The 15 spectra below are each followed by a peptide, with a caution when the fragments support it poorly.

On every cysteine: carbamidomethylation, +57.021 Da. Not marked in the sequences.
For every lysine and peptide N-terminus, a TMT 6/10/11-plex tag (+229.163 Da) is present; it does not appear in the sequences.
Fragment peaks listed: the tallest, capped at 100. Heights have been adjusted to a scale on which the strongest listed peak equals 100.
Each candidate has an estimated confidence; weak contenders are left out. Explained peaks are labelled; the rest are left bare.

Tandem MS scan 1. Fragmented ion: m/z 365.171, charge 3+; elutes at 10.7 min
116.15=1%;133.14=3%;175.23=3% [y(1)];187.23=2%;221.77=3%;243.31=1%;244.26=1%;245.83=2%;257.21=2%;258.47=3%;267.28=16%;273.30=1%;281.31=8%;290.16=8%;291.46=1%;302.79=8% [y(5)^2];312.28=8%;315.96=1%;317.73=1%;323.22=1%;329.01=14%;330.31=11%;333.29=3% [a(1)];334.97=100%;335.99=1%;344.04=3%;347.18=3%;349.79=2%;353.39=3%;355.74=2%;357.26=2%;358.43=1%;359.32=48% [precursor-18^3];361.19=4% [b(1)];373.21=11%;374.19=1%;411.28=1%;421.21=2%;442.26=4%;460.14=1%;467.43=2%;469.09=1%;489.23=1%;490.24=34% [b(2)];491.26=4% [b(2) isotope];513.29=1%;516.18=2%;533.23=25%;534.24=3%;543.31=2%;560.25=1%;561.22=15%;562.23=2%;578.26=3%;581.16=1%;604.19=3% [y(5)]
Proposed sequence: MEDGCPR
Chance of being right: 0.60
Neutral mass: 1092.491 Da

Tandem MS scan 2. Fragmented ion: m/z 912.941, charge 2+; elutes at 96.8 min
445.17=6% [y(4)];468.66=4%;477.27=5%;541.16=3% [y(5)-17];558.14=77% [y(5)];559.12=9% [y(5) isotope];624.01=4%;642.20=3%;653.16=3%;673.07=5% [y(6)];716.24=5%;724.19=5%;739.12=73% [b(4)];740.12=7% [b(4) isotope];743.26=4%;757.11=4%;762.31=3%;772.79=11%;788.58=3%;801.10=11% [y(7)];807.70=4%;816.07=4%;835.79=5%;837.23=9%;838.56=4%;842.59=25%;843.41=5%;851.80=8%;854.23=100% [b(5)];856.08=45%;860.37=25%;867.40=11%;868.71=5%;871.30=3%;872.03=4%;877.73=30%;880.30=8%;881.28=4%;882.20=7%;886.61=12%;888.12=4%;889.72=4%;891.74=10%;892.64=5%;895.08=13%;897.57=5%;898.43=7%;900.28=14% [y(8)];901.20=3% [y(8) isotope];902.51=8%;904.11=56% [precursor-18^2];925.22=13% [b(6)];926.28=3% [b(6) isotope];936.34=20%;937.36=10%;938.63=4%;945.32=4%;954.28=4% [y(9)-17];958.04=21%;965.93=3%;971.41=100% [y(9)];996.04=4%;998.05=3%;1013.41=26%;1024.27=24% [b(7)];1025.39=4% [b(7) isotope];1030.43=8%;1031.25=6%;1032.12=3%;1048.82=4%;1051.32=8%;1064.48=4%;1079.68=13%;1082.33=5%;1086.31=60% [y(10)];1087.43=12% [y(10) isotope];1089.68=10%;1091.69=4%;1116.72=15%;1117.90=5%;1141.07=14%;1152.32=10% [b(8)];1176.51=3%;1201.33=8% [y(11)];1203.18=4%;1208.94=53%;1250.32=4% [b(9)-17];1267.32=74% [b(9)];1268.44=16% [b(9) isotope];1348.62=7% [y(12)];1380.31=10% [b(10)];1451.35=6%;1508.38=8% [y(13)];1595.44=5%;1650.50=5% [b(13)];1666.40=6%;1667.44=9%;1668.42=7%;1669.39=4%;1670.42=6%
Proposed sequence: SCFDDAVQDIAQAR
Chance of being right: 0.99
Theoretical neutral mass: 1823.8675 Da
Matched intensity: 54%
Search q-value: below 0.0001
Neutral mass: 1823.867 Da
Order taken from the database: A11-A13

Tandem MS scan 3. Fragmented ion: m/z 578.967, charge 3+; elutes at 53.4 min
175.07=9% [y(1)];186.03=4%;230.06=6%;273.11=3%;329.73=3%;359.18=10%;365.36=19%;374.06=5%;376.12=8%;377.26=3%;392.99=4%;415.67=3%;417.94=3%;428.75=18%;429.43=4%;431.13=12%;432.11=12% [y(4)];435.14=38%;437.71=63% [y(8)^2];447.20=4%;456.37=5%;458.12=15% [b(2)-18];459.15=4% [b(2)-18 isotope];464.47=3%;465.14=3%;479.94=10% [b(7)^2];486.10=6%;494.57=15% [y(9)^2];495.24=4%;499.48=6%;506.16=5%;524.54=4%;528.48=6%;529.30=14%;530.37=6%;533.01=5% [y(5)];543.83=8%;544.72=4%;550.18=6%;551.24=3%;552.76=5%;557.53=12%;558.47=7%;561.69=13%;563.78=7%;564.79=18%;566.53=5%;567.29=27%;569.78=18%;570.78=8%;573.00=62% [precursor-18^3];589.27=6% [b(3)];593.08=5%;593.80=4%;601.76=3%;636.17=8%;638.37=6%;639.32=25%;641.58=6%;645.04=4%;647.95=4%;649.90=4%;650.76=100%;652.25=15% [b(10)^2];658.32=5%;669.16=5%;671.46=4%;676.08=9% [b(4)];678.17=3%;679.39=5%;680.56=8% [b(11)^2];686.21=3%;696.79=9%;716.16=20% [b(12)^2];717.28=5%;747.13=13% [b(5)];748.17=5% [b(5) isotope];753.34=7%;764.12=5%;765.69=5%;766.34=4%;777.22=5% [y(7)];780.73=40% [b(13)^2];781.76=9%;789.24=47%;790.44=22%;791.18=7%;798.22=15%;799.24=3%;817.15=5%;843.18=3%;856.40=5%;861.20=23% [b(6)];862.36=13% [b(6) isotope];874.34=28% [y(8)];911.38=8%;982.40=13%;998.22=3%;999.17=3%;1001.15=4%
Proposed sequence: VFISANPEDTGAER
Chance of being right: 0.99
Theoretical neutral mass: 1733.8787 Da
Matched intensity: 34%
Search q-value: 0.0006
Neutral mass: 1733.879 Da
Order taken from the database: V1-I3, E8-D9

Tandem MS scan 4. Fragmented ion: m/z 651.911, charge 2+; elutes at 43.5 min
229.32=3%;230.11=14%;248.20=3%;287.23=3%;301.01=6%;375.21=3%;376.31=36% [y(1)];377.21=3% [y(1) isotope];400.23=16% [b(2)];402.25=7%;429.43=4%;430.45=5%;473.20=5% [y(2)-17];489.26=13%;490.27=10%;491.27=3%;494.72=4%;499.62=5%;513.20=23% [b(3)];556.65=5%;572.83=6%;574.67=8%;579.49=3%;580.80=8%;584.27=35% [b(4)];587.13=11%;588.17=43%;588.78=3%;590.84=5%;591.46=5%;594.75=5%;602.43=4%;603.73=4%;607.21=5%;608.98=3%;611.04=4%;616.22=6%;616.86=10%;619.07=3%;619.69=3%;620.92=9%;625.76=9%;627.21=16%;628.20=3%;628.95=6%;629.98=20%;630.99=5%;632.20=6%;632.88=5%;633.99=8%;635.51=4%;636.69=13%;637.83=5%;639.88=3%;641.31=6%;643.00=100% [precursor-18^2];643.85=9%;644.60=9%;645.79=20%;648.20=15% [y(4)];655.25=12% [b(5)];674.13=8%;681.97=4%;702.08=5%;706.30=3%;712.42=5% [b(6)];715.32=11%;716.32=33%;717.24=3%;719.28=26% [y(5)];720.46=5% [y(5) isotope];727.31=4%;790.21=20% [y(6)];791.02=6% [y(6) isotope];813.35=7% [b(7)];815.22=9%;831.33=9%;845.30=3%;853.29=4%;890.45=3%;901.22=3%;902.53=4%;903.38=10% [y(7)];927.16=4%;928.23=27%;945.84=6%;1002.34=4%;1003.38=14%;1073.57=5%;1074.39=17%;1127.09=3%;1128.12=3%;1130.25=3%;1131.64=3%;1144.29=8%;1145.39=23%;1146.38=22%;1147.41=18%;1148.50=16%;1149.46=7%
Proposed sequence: GLLAAGTNK
Chance of being right: 0.99
Theoretical neutral mass: 1301.8073 Da
Matched intensity: 33%
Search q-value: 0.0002
Neutral mass: 1301.807 Da
Order taken from the database: G1-L2

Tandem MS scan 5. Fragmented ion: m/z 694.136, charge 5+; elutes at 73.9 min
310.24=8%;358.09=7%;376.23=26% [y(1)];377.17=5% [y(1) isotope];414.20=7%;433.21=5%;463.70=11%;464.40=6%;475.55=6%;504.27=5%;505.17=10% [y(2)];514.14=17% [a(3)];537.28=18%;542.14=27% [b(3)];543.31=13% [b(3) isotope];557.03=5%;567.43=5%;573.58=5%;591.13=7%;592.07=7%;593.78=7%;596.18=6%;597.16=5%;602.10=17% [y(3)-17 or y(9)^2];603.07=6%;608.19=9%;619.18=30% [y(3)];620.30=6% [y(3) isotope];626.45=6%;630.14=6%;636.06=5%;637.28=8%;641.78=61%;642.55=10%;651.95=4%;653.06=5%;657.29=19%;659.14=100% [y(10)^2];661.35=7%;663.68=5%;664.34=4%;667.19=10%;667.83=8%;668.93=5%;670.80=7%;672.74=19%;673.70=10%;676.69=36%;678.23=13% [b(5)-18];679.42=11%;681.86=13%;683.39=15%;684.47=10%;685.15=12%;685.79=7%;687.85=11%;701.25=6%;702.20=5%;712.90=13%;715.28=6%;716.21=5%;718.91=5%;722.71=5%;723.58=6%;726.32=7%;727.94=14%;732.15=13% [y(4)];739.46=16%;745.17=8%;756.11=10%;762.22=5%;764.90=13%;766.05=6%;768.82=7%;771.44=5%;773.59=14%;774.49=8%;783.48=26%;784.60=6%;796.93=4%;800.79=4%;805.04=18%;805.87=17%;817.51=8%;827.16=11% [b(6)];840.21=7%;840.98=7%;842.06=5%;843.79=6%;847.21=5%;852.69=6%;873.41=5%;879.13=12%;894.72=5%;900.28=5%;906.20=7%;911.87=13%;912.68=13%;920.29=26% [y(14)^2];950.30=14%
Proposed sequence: QLAPGMVQQMQSVCSDCNGEGEVINEK
Chance of being right: 0.99
Theoretical neutral mass: 3465.6402 Da
Matched intensity: 28%
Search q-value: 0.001
Neutral mass: 3465.644 Da
Order taken from the database: Q1-A3, P4-M6, V7-V13, C14-C17, N18-V23

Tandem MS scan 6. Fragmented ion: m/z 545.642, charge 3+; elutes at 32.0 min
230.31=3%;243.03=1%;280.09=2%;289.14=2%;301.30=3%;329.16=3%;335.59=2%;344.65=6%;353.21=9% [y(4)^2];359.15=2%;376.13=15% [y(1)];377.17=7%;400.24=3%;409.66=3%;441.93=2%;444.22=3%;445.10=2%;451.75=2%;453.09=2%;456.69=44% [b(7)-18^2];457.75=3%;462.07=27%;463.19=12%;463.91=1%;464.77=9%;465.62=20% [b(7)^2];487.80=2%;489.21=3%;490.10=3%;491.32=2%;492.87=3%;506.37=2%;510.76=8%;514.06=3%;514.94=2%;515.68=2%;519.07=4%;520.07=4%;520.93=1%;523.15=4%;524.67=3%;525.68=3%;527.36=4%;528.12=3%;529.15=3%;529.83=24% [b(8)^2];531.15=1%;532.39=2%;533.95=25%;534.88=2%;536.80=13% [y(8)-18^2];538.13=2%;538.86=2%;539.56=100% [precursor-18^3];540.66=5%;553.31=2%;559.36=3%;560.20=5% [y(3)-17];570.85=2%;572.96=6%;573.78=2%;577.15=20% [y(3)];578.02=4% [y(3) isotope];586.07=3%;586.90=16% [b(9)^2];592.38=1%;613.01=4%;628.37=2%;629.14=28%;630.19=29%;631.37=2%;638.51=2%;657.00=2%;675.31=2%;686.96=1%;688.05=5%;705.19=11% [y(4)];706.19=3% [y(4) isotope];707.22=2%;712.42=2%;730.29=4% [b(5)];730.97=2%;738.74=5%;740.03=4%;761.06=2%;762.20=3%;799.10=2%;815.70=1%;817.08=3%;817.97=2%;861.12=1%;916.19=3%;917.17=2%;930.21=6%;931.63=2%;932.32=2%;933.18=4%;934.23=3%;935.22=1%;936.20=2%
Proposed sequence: EVSGQSLQNSK
Chance of being right: 0.99
Theoretical neutral mass: 1633.9041 Da
Matched intensity: 45%
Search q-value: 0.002
Neutral mass: 1633.904 Da
Order taken from the database: E1-Q5, S6-L7

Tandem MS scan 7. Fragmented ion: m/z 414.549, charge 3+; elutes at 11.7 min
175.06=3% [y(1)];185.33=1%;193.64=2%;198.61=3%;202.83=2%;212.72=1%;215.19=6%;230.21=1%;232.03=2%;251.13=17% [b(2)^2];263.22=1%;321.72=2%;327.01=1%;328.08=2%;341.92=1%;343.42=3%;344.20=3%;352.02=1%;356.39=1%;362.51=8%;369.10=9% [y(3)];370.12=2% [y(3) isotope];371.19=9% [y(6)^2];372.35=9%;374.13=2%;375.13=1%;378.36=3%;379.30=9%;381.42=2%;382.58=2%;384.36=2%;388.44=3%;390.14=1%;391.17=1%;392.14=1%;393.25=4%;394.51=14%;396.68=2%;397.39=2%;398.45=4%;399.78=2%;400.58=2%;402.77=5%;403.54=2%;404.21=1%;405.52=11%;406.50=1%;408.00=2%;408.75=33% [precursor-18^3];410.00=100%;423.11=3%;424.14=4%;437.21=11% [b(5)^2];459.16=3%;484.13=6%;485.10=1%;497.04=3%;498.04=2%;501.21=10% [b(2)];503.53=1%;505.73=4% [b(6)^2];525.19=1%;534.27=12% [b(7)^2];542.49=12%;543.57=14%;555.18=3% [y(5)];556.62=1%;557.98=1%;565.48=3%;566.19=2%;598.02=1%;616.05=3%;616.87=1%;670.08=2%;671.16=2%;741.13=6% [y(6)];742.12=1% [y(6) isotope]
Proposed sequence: RDWGEHGR
Chance of being right: 0.99
Theoretical neutral mass: 1240.6264 Da
Matched intensity: 29%
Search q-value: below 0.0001
Neutral mass: 1240.625 Da
Order taken from the database: R1-D2, G4-E5

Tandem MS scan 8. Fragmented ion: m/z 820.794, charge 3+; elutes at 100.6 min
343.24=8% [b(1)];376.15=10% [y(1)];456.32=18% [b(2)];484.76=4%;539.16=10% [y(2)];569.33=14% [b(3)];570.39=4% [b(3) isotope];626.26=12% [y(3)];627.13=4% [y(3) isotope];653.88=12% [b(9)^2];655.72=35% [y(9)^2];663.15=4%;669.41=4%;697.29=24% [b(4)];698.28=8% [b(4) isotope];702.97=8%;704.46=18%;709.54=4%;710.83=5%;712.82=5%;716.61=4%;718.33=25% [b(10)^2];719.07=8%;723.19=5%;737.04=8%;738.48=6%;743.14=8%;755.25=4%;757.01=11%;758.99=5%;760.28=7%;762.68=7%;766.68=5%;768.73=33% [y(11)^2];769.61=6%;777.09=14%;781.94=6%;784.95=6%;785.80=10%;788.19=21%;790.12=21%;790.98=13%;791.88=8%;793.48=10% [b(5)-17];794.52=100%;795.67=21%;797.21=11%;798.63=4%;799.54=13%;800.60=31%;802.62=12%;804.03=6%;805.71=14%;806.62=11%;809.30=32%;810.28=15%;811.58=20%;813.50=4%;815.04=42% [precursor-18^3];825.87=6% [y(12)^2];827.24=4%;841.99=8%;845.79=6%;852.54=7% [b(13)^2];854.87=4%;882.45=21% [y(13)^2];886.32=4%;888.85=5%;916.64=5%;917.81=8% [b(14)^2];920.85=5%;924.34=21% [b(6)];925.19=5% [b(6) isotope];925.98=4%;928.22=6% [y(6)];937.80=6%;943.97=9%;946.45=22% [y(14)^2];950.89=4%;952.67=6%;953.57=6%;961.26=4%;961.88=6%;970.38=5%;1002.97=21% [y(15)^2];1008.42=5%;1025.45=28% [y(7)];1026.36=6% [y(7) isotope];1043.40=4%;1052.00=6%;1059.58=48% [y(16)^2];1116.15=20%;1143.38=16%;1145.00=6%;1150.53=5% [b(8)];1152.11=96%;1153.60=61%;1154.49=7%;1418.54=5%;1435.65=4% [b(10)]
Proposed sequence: LLLQINPEREPGNMSYK
Chance of being right: 0.99
Theoretical neutral mass: 2459.3612 Da
Matched intensity: 36%
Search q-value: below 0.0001
Neutral mass: 2459.360 Da
Order taken from the database: P7-E8, G12-N13

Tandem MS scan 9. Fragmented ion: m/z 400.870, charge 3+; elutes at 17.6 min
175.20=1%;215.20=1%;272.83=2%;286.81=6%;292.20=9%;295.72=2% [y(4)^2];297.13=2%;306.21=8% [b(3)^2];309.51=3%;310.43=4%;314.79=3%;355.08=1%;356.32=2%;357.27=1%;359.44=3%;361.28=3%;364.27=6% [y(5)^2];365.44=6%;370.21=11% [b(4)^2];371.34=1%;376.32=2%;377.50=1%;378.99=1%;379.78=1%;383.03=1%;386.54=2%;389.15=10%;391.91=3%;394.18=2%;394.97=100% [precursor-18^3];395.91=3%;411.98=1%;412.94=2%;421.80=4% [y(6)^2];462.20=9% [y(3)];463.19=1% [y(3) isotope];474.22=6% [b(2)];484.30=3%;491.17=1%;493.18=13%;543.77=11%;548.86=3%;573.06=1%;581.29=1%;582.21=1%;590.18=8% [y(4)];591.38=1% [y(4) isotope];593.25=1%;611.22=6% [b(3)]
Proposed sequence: EDHQTWR
Chance of being right: 0.99
Theoretical neutral mass: 1199.5886 Da
Matched intensity: 59%
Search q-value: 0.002
Neutral mass: 1199.588 Da
Order taken from the database: T5-R7

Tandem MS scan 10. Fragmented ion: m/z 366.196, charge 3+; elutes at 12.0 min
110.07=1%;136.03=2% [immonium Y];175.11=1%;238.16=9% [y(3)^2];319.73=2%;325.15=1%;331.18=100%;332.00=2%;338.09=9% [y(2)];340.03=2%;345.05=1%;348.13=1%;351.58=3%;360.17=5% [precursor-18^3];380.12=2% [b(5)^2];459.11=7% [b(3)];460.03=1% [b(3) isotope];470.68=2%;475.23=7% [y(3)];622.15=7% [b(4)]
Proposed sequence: ATGYHYR
Chance of being right: 0.99
Theoretical neutral mass: 1095.5664 Da
Matched intensity: 30%
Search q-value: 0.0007
Neutral mass: 1095.566 Da
Order taken from the database: A1-G3, Y6-R7

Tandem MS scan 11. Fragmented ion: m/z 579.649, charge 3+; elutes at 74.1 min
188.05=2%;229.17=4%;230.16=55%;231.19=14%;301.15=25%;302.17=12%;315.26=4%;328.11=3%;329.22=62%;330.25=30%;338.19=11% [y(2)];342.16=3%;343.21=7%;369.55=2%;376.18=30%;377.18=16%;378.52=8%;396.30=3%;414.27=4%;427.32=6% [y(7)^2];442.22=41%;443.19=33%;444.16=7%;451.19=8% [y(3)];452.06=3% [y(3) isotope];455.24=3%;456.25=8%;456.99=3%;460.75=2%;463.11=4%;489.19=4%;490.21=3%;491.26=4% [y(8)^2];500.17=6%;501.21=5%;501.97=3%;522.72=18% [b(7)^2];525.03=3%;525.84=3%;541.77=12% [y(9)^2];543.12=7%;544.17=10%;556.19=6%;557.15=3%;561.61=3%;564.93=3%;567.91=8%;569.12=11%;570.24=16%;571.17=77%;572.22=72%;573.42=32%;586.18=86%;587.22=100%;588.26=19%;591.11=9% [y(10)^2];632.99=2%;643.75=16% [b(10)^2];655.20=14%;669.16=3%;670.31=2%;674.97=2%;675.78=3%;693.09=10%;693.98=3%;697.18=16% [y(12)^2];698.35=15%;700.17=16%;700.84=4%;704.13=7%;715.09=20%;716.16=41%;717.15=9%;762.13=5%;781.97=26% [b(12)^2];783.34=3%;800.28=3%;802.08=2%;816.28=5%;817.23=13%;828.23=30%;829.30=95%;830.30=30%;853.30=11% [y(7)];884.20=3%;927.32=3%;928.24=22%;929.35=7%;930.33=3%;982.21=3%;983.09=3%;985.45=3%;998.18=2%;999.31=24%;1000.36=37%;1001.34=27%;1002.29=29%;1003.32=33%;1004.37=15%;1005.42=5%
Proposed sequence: NLVVTQCGNAIYR
Chance of being right: 0.90
Theoretical neutral mass: 1735.9242 Da
Matched intensity: 9%
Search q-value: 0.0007
Neutral mass: 1735.925 Da
Order taken from the database: L2-V3, G8-A10

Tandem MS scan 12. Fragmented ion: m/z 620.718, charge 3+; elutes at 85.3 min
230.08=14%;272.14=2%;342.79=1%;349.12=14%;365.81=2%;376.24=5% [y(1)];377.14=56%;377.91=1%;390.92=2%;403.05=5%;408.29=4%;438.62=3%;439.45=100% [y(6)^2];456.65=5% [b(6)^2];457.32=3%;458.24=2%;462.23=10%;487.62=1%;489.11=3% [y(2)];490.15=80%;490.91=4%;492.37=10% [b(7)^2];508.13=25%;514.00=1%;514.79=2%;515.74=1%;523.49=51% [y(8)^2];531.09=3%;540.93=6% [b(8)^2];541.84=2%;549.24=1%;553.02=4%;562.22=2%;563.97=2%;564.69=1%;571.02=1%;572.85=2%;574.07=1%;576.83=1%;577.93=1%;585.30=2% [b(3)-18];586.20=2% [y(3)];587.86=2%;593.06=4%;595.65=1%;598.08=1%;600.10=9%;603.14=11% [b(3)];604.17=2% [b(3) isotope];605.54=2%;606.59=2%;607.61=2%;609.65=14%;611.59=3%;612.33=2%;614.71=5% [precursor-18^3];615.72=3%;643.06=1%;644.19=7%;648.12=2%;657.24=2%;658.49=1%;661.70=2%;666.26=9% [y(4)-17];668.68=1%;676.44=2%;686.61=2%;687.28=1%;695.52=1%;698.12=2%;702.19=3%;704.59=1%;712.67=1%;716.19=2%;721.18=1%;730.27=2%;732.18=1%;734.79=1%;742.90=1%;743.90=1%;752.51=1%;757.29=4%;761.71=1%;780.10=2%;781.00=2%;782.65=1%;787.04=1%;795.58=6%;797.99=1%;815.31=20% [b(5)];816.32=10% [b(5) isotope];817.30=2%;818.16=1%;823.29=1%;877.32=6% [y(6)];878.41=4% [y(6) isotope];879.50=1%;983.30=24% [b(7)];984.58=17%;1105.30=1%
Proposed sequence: EPFLVPAPPPPLK
Chance of being right: 0.99
Theoretical neutral mass: 1859.1326 Da
Matched intensity: 42%
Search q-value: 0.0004
Neutral mass: 1859.132 Da
Order taken from the database: E1-F3, L4-V5

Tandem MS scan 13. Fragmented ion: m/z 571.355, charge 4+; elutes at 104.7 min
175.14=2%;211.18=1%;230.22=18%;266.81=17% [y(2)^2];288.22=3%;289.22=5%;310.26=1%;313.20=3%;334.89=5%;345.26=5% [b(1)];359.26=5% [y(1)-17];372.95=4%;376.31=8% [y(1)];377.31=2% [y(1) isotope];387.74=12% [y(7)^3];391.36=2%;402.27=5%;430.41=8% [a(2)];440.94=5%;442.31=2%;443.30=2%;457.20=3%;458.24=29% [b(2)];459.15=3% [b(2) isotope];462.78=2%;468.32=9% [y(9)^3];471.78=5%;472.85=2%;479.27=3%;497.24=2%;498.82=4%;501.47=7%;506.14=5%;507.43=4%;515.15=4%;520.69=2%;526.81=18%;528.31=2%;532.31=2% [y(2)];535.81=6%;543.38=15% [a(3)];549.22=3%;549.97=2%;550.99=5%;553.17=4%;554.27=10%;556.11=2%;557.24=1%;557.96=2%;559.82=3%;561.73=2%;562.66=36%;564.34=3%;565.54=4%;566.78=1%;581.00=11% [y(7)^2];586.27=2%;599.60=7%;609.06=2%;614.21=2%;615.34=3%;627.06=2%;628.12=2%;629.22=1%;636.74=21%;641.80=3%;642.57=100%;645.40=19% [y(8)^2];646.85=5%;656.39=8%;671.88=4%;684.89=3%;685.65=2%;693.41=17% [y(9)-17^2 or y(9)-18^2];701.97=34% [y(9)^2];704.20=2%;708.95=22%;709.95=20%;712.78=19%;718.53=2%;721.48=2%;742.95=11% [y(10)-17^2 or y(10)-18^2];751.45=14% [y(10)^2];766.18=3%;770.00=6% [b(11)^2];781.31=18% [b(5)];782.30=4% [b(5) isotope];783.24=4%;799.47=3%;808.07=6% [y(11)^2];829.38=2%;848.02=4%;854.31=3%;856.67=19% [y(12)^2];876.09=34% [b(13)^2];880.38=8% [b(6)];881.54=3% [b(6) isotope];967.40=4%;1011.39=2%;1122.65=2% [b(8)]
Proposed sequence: DIIPLVLEFLRPDRK
Chance of being right: 0.99
Theoretical neutral mass: 2281.3928 Da
Matched intensity: 41%
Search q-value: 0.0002
Neutral mass: 2281.391 Da
Order taken from the database: F9-R11, P12-D13

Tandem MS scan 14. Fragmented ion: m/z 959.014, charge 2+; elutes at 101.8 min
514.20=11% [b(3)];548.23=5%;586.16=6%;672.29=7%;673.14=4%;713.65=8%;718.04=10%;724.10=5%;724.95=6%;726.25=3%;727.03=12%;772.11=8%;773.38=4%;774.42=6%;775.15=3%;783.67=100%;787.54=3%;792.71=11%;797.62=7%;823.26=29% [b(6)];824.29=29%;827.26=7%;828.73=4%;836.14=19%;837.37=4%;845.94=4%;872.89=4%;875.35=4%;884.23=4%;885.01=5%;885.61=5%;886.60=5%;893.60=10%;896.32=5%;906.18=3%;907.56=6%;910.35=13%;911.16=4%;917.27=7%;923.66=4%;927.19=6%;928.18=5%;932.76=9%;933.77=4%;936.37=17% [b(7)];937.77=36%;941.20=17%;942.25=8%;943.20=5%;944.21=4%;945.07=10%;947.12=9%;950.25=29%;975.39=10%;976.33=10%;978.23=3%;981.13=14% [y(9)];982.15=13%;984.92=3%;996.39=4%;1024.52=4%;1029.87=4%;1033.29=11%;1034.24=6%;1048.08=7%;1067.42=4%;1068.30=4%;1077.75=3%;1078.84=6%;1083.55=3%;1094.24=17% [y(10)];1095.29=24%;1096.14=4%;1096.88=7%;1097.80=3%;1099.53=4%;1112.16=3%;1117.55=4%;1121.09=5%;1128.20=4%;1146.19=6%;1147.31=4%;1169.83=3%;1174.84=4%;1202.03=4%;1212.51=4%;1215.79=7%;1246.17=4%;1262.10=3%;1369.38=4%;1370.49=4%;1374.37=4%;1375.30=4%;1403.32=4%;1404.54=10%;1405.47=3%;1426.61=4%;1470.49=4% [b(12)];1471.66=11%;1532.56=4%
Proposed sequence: GVQPLVICDGTTLSDL
Chance of being right: 0.90
Theoretical neutral mass: 1916.0128 Da
Matched intensity: 11%
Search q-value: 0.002
Neutral mass: 1916.013 Da
Order taken from the database: G1-Q3, P4-V6, C8-T12, L13-L16

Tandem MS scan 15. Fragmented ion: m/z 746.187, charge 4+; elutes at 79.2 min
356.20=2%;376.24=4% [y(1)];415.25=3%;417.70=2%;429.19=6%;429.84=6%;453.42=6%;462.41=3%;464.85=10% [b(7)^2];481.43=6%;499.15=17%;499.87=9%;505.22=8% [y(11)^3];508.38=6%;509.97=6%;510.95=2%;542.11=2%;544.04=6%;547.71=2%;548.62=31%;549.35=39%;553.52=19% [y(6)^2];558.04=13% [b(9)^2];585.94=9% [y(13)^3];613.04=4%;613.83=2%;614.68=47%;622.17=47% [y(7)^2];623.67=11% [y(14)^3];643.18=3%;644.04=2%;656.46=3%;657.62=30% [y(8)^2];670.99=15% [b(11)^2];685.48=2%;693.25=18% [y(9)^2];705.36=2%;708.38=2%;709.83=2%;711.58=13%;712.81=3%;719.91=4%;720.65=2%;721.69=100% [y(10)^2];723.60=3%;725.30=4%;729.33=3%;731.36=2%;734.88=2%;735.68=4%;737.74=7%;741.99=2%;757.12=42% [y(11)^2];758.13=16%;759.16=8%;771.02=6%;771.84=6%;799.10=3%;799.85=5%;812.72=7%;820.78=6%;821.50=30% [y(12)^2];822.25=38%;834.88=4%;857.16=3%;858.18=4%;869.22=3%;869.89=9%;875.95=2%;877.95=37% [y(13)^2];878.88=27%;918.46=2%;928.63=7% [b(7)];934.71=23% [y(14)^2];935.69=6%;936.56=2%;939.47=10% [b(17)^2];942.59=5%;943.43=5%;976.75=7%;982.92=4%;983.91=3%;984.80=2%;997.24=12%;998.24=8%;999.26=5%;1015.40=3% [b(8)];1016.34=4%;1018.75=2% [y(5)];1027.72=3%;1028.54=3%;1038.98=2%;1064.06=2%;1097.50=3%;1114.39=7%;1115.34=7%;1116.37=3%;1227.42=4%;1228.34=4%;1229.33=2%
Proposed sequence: EGQVDVASVLLEAGAAHSLATKK
Chance of being right: 0.99
Theoretical neutral mass: 2980.7166 Da
Matched intensity: 45%
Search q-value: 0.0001
Neutral mass: 2980.719 Da
Order taken from the database: E1-A7, L19-K22

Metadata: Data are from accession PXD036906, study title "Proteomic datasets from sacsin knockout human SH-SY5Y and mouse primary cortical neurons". The biological material was derived from Mus musculus. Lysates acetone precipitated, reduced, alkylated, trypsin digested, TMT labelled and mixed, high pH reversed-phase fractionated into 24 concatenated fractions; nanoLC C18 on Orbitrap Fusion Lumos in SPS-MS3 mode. Digestion enzyme: trypsin. Frag. method: CID. Fragment tolerance: 0.5 m/z.